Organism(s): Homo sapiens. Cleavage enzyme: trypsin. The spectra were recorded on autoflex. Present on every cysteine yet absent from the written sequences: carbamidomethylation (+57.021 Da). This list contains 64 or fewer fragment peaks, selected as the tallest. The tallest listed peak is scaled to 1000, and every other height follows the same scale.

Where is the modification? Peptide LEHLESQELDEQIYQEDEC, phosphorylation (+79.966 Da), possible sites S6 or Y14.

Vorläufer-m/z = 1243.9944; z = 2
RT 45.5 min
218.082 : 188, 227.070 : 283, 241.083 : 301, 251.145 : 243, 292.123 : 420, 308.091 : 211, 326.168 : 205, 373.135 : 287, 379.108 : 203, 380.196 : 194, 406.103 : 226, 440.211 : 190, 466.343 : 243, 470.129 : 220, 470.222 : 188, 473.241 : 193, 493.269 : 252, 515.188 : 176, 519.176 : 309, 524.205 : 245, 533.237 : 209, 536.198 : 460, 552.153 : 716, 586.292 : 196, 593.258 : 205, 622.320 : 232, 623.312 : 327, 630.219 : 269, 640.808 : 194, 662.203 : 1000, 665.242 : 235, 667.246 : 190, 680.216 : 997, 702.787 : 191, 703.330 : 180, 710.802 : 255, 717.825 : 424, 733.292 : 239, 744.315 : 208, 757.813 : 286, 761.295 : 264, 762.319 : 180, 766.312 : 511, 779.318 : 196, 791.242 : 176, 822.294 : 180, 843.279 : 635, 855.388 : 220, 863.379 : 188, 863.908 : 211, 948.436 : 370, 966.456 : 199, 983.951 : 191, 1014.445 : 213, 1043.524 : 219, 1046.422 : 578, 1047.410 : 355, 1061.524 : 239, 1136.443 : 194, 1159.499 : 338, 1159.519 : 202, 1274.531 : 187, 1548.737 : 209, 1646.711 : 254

Judged by b12²⁺ at 766.312, y6 at 843.279 and b8 at 1046.422, the fit is to S6 and not to Y14. site: S6 | peptide: LEHLES[Phospho]QELDEQIYQEDEC.

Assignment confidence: near certain, 99%
Interpreted peaks:
  308.091 y2
  552.153 y4
  680.216 y5
  843.279 y6
  380.196 b3
  493.269 b4
  622.320 b5
  1046.422 b8
  1159.499 b9
  1274.531 b10
  766.312 b12²⁺
  662.203 y5-H2O
  948.436 b8-H3PO4
  1061.524 b9-H3PO4
  757.813 b12-NH3²⁺
  855.388 b14-H3PO4²⁺
  983.951 b16-H3PO4²⁺
  373.135 DEQ internal
  536.198 YQED internal